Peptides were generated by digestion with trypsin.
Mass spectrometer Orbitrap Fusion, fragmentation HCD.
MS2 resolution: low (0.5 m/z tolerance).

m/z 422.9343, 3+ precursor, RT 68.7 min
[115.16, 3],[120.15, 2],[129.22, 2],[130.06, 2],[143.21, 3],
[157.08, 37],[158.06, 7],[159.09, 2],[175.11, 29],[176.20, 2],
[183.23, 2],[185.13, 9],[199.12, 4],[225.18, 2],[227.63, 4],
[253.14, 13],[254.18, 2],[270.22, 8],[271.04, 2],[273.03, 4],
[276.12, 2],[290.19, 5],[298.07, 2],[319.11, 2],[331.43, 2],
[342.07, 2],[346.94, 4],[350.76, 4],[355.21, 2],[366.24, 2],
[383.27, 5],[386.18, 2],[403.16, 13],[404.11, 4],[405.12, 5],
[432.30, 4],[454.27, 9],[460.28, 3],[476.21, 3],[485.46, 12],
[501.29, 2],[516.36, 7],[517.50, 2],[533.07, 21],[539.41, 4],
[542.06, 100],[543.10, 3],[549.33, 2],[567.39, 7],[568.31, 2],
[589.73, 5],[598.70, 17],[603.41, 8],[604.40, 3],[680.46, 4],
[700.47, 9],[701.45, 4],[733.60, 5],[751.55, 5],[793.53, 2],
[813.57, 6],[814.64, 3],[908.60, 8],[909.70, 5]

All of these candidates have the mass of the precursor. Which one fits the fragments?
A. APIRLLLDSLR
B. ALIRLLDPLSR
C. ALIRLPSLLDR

Chosen: C (ALIRLPSLLDR). The b and y ions that match come to 4 for A, 13 for B and 18 for C.

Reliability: 99%
Fragment ions: 157.08 a2 or y1-18 | 175.11 y1 | 185.13 b2 | 270.22 a3 | 290.19 y2 | 350.76 y6^2 | 403.16 y3 | 404.11 y3 M+1 | 454.27 b4 | 485.46 y8^2 | 516.36 y4 | 517.50 y4 M+1 | 533.07 y9-18^2 | 542.06 y9^2 | 567.39 b5 | 568.31 b5 M+1 | 598.70 y10^2 | 603.41 y5 | 604.40 y5 M+1 | 700.47 y6 | 701.45 y6 M+1 | 751.55 b7 | 813.57 y7 | 814.64 y7 M+1